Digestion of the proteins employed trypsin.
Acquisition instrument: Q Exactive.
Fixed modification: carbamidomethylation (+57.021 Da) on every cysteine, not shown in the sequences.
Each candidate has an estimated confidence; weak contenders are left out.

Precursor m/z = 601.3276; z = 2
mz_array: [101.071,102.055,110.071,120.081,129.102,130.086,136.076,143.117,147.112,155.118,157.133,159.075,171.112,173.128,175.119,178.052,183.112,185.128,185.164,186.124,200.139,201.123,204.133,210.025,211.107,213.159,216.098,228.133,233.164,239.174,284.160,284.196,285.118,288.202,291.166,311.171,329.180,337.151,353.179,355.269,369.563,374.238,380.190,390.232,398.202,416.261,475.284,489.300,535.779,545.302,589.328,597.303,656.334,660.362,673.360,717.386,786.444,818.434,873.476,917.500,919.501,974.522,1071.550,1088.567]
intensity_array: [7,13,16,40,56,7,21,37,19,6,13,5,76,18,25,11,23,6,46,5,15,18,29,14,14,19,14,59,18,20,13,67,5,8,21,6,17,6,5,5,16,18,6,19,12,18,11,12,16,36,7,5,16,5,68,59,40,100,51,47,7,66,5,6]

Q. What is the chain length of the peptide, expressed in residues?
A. Residue count: 10.

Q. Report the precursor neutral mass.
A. It is 1200.641 Da, since (m/z − 1.00728) × 2 gives that value.

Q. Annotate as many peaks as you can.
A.
y1	175.119
y2	288.202
y3	416.261
y4	545.302
y5	673.360
y6	786.444
y7	873.476
y8	974.522
y9	1088.567
b2	228.133
b3	329.180
y5-NH3	656.334
y9-H2O++	535.779
b2-NH3	211.107
b3-H2O	311.171
b4-H2O	398.202
a2	200.139
Imm-Q	101.071
Imm-E	102.055

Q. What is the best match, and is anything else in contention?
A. LNTSIQEQLR [0.99]

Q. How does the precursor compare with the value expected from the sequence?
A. That is an error of -4.7 ppm, since the calculated m/z is 601.3304.